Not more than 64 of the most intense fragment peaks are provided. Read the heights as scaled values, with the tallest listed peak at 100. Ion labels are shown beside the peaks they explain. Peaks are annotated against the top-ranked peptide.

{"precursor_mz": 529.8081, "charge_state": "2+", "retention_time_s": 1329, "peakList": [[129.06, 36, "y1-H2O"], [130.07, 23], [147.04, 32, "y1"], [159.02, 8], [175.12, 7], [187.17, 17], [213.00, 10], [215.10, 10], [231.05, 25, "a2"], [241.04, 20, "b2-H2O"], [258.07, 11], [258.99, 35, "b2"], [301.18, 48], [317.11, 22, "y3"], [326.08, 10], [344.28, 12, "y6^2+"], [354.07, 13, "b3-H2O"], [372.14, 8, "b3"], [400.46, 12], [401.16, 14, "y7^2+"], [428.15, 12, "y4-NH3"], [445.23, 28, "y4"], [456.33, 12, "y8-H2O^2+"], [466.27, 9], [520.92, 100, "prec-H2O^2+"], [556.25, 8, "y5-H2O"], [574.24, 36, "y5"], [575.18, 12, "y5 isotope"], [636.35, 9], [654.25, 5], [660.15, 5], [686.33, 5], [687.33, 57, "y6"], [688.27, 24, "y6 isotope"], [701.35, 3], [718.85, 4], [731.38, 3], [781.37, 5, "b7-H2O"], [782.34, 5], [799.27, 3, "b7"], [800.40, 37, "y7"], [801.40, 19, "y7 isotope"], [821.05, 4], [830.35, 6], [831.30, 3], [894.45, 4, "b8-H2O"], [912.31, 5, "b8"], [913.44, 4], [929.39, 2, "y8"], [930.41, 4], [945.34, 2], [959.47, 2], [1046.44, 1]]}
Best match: EEILEKGLK [near certain, 99%]
PTMs: none | Elemental formula: C47H83N11O16 | Precursor mass error: -0.3 ppm | Bonds covered: 8 of 8 | Residues whose order the peaks leave open: none

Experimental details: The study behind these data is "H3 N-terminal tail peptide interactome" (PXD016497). Sample from Xenopus laevis. The digest was prepared with trypsin. Spectra were acquired by HCD fragmentation; the instrument was Orbitrap Fusion. Expect fragment mass errors of up to 0.5 m/z.